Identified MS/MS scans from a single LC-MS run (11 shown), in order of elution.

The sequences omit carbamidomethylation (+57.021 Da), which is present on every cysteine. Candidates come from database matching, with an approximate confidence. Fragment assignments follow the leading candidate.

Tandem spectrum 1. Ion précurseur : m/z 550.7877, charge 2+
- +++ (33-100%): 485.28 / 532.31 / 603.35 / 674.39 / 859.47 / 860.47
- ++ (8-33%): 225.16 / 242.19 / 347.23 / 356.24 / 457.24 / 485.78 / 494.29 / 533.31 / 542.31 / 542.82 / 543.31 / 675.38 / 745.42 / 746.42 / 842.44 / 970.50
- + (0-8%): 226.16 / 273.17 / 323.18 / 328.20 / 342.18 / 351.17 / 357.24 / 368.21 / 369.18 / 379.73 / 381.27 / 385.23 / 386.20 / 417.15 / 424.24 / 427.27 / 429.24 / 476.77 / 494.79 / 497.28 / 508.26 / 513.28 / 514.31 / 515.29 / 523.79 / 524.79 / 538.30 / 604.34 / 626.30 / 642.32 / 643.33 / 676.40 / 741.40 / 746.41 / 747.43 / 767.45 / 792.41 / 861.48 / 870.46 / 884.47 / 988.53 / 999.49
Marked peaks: 347.23 y3 +EAK, 532.31 y5 +NA, 603.35 y6 +A, 674.39 y7 +A, 745.42 y8 +A, 859.47 y9 +N, 494.29 y10++ +Q, 242.19 b2 +LQ, 356.24 b3 +N, 427.27 b4 +A, 842.44 y9-NH3, 970.50 y10-NH3, 485.28 y10-H2O++, 225.16 b2-NH3, 328.20 a3, 533.31 y5 isotope, 604.34 y6 isotope, 675.38 y7 isotope, 746.41 y8 isotope, 860.47 y9 isotope
Best match: LQNAAANAEAK (0.99)
Calculated mass: 1099.5622 Da; Error: -1.2 ppm; Bonds covered: 7 of 10

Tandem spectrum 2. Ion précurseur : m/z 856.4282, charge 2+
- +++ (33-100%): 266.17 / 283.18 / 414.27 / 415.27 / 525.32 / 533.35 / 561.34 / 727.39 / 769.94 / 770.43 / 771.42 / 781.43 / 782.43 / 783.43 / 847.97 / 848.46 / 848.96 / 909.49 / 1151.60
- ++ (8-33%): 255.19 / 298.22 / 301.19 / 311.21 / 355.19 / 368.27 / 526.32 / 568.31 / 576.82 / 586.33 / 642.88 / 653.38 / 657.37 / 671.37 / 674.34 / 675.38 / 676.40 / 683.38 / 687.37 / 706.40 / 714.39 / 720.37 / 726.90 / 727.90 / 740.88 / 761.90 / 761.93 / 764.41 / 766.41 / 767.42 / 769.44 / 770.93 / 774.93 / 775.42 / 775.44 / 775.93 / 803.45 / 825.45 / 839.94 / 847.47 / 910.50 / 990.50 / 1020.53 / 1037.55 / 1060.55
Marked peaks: 525.32 y4, 653.38 y5 +Q, 781.43 y6 +Q, 909.49 y7 +Q, 1037.55 y8 +Q, 1151.60 y9 +N, 706.40 y11++ +LF, 770.43 y12++ +Q, 301.19 b3 +ATQ, 414.27 b4 +L, 561.34 b5 +F, 675.38 b6 +N, 803.45 b7 +Q, 726.90 b12++, 783.43 b13++ +L, 764.41 y6-NH3, 1020.53 y8-NH3, 283.18 b3-H2O, 657.37 b6-H2O, 533.35 a5, 847.47 prec-H2O++, 415.27 b4 isotope, 910.50 y7 isotope
Best match: ATQLFNQQQQHQLQ (0.99)
Calculated mass: 1710.8438 Da; Error: -1.1 ppm; Bonds covered: 11 of 13; Species: Saccharomyces cerevisiae

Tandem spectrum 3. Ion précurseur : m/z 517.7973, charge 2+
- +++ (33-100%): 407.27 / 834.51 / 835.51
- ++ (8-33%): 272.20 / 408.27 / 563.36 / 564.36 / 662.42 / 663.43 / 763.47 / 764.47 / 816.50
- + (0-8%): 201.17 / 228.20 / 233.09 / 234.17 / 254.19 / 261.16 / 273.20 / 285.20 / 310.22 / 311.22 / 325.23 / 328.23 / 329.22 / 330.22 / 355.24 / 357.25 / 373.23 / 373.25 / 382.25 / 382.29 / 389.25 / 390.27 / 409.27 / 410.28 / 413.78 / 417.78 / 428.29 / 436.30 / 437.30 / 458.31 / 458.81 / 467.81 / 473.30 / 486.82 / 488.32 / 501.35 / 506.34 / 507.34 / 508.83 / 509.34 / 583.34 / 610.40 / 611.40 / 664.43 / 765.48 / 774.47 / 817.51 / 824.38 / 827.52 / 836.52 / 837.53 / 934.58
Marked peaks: 310.22 y2 +YK, 407.27 y3 +P, 506.34 y4 +V, 563.36 y5 +G, 662.42 y6 +V, 763.47 y7 +T, 382.29 y7++, 834.51 y8 +A, 201.17 b2 +TV, 272.20 b3 +A, 373.25 b4 +T, 389.25 y3-H2O, 816.50 y8-H2O, 355.24 b4-H2O, 610.40 b7-H2O, 508.83 prec-H2O++, 408.27 y3 isotope, 564.36 y5 isotope, 663.43 y6 isotope, 764.47 y7 isotope, 835.51 y8 isotope
Best match: TVATVGVPYK (0.99)
Calculated mass: 1033.5808 Da; Error: -0.7 ppm; Bonds covered: 7 of 9; Species: Saccharomyces cerevisiae

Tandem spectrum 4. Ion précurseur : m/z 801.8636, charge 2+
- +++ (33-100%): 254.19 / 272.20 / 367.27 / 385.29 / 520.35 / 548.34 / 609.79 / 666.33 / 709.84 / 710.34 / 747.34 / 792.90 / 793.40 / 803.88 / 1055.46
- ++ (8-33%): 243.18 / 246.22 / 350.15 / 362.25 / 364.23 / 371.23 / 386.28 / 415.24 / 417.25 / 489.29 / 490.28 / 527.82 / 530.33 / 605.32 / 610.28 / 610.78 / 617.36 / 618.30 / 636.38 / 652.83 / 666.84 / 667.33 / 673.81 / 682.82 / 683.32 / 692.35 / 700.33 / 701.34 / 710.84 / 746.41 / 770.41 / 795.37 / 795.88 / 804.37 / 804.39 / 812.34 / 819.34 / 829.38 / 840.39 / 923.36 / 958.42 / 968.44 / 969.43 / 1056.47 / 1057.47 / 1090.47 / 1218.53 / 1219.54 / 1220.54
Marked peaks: 246.22 y2 +VK, 490.28 y4 +ED, 605.32 y5 +D, 692.35 y6 +S, 968.44 y8 +EM[+15.9949], 1055.46 y9 +S, 1218.53 y10 +Y, 609.79 y10++, 666.33 y11++ +L, 709.84 y12++ +S, 272.20 b3 +AIS, 385.29 b4 +L, 548.34 b5 +Y, 254.19 b3-H2O, 367.27 b4-H2O, 530.33 b5-H2O, 617.36 b6-H2O, 746.41 b7-H2O, 520.35 a5, 792.90 prec-H2O++, 386.28 b4 isotope, 1056.47 y9 isotope, 1219.54 y10 isotope
Best match: AISLYSEM[+15.9949]SDEDVK (0.99)
Calculated mass: 1601.7131 Da; Error: -0.3 ppm; Bonds covered: 9 of 13; Species: Saccharomyces cerevisiae

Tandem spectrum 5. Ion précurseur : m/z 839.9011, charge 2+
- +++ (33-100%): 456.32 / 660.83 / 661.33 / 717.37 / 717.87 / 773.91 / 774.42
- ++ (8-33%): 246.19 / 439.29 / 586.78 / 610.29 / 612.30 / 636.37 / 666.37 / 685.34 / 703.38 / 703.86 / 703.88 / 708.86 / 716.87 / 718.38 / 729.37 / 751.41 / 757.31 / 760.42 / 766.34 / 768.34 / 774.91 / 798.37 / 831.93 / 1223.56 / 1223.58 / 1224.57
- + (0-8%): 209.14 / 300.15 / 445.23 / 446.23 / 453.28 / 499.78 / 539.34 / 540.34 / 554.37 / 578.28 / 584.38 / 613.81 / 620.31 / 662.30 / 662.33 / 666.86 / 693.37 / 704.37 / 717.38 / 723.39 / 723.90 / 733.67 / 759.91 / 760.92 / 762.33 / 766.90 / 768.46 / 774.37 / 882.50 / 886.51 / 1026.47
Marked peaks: 246.19 y2 +LN, 456.32 y4 +PL, 584.38 y5 +Q, 445.23 b4, 661.33 b6 +SE, 798.37 b7 +H, 1223.58 b11, 612.30 b11++, 660.83 b12++ +P, 717.37 b13++ +L, 773.91 b14++ +L, 439.29 y4-NH3, 666.37 y12-H2O++, 662.30 b6 isotope
Best match: TDIDSEHPEAQPLLN (0.99)
Calculated mass: 1677.7846 Da; Error: +1.8 ppm; Bonds covered: 8 of 14; Species: Saccharomyces cerevisiae

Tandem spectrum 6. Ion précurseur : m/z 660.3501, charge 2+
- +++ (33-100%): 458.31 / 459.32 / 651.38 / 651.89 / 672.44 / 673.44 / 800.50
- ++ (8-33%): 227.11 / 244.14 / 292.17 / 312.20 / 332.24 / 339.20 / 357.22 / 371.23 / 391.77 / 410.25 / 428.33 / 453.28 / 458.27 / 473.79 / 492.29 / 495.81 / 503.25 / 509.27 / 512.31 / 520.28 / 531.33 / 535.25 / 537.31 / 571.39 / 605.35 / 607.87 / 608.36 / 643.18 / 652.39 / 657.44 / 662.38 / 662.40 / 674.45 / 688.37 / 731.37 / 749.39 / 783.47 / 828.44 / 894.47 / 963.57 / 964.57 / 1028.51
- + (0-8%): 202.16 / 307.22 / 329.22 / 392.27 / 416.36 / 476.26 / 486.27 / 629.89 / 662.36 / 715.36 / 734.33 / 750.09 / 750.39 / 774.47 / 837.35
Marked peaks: 458.31 y4, 571.39 y5 +L, 672.44 y6 +T, 800.50 y7 +Q, 963.57 y8 +Y, 244.14 b2 +QD, 357.22 b3 +I, 520.28 b4 +Y, 749.39 b6 +QT, 783.47 y7-NH3, 227.11 b2-NH3, 339.20 b3-H2O, 503.25 b4-NH3, 731.37 b6-H2O, 329.22 a3, 492.29 a4, 651.38 prec-H2O++, 459.32 y4 isotope, 964.57 y8 isotope
Best match: QDIYQTLPVSR (0.99)
Calculated mass: 1318.6881 Da; Error: -1.9 ppm; Bonds covered: 6 of 10; Species: Saccharomyces cerevisiae

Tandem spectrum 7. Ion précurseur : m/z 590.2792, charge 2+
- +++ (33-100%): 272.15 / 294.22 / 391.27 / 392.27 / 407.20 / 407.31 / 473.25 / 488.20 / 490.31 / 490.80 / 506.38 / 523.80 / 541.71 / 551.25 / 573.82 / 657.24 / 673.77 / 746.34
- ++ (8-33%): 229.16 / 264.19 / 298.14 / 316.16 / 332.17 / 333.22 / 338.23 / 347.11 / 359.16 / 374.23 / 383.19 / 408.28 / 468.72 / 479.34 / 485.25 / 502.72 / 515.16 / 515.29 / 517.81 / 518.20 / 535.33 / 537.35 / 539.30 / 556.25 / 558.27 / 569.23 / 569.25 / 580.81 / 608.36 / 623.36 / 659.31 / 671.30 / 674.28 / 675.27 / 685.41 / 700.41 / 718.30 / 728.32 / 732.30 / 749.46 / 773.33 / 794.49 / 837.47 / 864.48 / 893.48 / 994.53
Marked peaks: 294.22 y2 +KF, 407.20 y3 +I, 506.38 y4 +V, 749.46 y6 +NE, 864.48 y7 +D, 316.16 b3 +DAE, 674.28 b6 +DNE, 773.33 b7 +V, 298.14 b3-H2O
Best match: DAEDNEVIKF (0.98)
Calculated mass: 1178.5455 Da; Error: -1.4 ppm; Bonds covered: 5 of 9; Species: Saccharomyces cerevisiae

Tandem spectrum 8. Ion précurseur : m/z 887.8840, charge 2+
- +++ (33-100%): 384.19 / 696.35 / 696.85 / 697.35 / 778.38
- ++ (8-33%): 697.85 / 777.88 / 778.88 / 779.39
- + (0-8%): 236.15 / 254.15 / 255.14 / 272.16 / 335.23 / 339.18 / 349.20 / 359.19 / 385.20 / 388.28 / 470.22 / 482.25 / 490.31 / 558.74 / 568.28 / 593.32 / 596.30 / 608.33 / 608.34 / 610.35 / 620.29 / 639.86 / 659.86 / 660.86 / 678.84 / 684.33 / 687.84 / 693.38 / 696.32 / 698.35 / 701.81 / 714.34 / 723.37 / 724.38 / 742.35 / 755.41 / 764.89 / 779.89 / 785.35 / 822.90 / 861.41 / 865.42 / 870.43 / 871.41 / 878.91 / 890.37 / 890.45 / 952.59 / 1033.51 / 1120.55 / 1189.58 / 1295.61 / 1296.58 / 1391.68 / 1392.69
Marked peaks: 335.23 y3 +STK, 608.33 y5 +SW, 723.37 y6 +D, 870.43 y7 +F, 1033.51 y8 +Y, 1120.55 y9 +S, 1391.68 y12 +PSS, 696.35 y12++, 777.88 y13++ +Y, 384.19 b3 +GYY, 568.28 b5 +PS, 742.35 b7 +SS, 1189.58 y10-H2O, 714.34 a7, 878.91 prec-H2O++, 385.20 b3 isotope, 871.41 y7 isotope, 1392.69 y12 isotope
Best match: GYYPSSSYFDSWSTK (0.90)
Calculated mass: 1773.7522 Da; Error: +0.7 ppm; Bonds covered: 9 of 14; Species: Saccharomyces cerevisiae

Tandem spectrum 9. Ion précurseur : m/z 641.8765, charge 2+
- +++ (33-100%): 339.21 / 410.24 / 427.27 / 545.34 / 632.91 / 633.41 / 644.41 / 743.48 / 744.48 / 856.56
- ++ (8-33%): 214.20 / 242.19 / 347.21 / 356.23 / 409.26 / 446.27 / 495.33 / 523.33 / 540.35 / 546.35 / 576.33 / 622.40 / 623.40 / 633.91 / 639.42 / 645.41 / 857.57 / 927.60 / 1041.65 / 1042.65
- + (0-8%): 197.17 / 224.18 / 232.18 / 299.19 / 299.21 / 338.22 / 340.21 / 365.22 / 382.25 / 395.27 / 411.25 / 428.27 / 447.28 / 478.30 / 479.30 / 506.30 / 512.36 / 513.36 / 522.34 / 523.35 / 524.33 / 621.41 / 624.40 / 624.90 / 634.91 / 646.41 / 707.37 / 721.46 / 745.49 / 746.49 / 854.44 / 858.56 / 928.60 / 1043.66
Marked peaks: 232.18 y2 +GR, 347.21 y3 +D, 446.27 y4 +V, 545.34 y5 +V, 644.41 y6 +V, 743.48 y7 +V, 856.56 y8 +I, 927.60 y9 +A, 1041.65 y10 +N, 242.19 b2 +QL, 356.23 b3 +N, 427.27 b4 +A, 540.35 b5 +I, 639.42 b6 +V, 224.18 b2-H2O, 338.22 b3-H2O, 339.21 b3-NH3, 409.26 b4-H2O, 410.24 b4-NH3, 522.34 b5-H2O, 523.33 b5-NH3, 621.41 b6-H2O, 622.40 b6-NH3, 721.46 b7-NH3, 512.36 a5, 214.20 a2 or y2-H2O, 632.91 prec-H2O++, 411.25 b4-NH3 isotope, 546.35 y5 isotope, 645.41 y6 isotope, 744.48 y7 isotope, 857.57 y8 isotope, 928.60 y9 isotope, 1042.65 y10 isotope
Best match: QLNAIVVVVDGR (0.99)
Calculated mass: 1281.7405 Da; Error: -1.6 ppm; Bonds covered: 9 of 11; Species: Saccharomyces cerevisiae

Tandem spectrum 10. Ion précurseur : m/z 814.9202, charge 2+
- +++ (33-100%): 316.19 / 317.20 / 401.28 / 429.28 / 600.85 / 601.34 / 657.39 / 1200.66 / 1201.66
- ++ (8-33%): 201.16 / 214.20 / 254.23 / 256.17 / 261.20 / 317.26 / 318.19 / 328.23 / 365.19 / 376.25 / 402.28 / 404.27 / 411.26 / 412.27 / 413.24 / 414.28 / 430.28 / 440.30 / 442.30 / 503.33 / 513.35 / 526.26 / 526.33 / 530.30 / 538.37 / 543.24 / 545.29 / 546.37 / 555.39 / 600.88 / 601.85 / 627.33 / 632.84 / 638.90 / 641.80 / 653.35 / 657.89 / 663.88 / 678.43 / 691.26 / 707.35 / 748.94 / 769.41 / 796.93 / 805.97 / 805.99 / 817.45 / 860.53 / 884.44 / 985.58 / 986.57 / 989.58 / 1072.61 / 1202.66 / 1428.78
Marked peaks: 317.26 y3 +GLK, 545.29 y5 +LD, 1200.66 y11, 600.85 y11++, 657.39 y12++ +L, 1428.78 y13 +D, 201.16 b2 +TV, 316.19 b3 +D, 429.28 b4 +L, 526.33 b5 +P, 411.26 b4-H2O, 401.28 a4, 805.99 prec-H2O++, 430.28 b4 isotope
Best match: TVDLPDSDQILDGLK (0.99)
Calculated mass: 1627.8305 Da; Error: -2.8 ppm; Bonds covered: 6 of 14; Species: Saccharomyces cerevisiae

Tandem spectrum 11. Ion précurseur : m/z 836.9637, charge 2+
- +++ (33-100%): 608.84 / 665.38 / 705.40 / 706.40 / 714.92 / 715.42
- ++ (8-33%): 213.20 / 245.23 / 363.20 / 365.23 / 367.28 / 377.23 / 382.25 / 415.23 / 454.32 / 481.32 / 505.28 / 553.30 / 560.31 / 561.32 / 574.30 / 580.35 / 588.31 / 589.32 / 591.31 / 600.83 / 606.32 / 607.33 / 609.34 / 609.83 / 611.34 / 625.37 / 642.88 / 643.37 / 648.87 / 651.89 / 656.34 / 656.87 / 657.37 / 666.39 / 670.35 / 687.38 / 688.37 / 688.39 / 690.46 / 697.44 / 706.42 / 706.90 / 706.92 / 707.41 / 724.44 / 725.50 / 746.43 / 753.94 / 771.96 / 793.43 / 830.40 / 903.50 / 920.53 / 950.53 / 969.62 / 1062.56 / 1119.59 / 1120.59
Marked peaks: 245.23 y2 +IL, 611.34 y6, 725.50 y7 +N, 505.28 b4, 606.32 b5 +T, 705.40 b6 +V, 1062.56 b10, 1119.59 b11 +G, 588.31 b5-H2O, 687.38 b6-H2O, 363.20 a3
Best match: LNYNTVSGVNGPLVIL (0.90)
Calculated mass: 1671.9196 Da; Error: -4.0 ppm; Bonds covered: 7 of 15; Species: Saccharomyces cerevisiae

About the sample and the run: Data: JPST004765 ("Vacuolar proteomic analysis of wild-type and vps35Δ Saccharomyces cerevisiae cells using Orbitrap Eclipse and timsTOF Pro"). The sample derives from Saccharomyces cerevisiae. Label-free proteomics of vacuoles isolated from wild-type and vps35Δ (retromer-deficient) Saccharomyces cerevisiae BY4741 cells harvested at stationary phase. The aim is to identify retromer cargoes that accumulate on vacuoles when retromer fails and that promote vacuolar membrane curvature linked to lipid droplet degradation. Sample details: strain: BY4741; material: isolated vacuoles; genotype: wild type; time: stationary phase. The digestion used trypsin. The fragment scans are low resolution (about ±0.5 m/z).